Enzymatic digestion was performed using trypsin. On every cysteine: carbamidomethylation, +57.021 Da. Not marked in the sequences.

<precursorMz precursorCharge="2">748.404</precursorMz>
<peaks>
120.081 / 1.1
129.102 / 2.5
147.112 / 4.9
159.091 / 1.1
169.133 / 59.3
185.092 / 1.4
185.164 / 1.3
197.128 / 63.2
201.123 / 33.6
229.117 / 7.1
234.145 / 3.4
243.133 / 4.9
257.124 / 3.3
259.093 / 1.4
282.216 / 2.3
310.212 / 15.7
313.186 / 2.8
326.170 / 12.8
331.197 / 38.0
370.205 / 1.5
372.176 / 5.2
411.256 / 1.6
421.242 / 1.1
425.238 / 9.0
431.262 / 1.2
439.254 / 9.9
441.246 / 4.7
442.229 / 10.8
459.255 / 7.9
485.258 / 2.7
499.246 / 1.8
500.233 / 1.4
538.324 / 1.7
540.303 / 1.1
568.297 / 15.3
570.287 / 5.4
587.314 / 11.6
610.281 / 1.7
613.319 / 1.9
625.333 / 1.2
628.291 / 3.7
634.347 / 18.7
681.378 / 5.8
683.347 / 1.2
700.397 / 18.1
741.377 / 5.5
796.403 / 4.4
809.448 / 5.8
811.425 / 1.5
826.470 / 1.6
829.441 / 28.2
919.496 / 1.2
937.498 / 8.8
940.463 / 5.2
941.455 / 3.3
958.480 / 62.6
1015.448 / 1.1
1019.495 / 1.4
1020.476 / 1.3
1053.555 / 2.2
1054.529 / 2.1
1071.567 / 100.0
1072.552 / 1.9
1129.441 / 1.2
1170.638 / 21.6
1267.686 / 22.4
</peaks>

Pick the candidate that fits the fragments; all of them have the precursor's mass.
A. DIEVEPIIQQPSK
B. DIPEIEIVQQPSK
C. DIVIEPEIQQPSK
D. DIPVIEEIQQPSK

D: DIPVIEEIQQPSK.

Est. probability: 0.99
Assignments: y1 (147.112), y2 (234.145), y3 (331.197), y4 (459.255), y5 (587.314), y6 (700.397), y7 (829.441), y8 (958.480), y9 (1071.567), y10 (1170.638), y11 (1267.686), y11^2 (634.347), b2 (229.117), b3 (326.170), b4 (425.238), b5 (538.324), b7 (796.403), y1-18 (129.102), y3-18 (313.186), y4-18 (441.246), y4-17 (442.229), y5-17 (570.287), y7-18 (811.425), y8-18 (940.463), y8-17 (941.455), y9-18 (1053.555), a2 (201.123), internal-PV-28 (169.133), internal-PS (185.092), internal-PV (197.128), internal-IE (243.133), internal-QQ (257.124), internal-EE (259.093), internal-IPV (310.212), internal-IQQ (370.205), internal-IEE (372.176), internal-PVIE (439.254), internal-IEEI (485.258), internal-EIQQ (499.246), internal-EEIQ (500.233), internal-PVIEE (568.297), internal-PVIEEI (681.378)